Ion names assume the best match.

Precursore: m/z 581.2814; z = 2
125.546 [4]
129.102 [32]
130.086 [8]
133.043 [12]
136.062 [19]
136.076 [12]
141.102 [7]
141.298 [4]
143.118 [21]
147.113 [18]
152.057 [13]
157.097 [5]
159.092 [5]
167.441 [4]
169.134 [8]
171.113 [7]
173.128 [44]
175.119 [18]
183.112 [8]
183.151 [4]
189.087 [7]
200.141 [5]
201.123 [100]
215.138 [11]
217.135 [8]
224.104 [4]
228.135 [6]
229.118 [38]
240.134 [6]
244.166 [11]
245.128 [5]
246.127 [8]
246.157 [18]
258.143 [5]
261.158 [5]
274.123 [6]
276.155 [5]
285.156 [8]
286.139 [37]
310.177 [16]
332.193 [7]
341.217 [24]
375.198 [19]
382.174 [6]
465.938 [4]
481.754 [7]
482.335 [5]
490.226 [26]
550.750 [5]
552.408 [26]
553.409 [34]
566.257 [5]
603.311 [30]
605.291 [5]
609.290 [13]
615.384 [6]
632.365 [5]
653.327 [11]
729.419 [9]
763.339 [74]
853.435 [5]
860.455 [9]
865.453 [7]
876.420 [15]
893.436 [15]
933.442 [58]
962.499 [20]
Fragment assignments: 175.119 [y1 +R], 246.157 [y2 +A], 375.198 [y3 +E], 490.226 [y4 +D], 603.311 [y5 +L], 763.339 [y6 +C(cam)], 382.174 [y6++], 876.420 [y7 +L], 933.442 [y8 +G], 229.118 [b2 +DL], 286.139 [b3 +G], 201.123 [a2], 258.143 [a3], 143.118 [LG-CO internal], 171.113 [LG internal], 246.127 [LC(cam)-CO internal], 274.123 [LC(cam) internal], 133.043 [Imm-C(cam)]
Sequences that fit:
  DLGLC(cam)LDEAR | confident
Mods: carbamidomethylation on C5
Molecular formula: C47H80N14O18S
Theoretical neutral mass: 1160.5496 Da
Bond coverage: 8 of 9
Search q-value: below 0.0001
From protein: NADP oxidoreductase, coenzyme F420-dependent:6-phosphogluconate dehydrogenase, NAD-binding (Rmet_4459, Q1LEV2)
Protein positions: 243-252
Organism: Cupriavidus metallidurans
Measured neutral mass: 1160.548 Da
Order not fixed by the main ion series: D1-L2

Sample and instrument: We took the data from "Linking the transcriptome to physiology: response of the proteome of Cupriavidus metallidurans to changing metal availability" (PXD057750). This one is from Cupriavidus metallidurans CH34. Sample details: medium: Tris-buffered mineral salt medium with sodium gluconate. Enzymatic digestion was performed using trypsin. The spectra come from Orbitrap Exploris 480, and fragmentation was by HCD.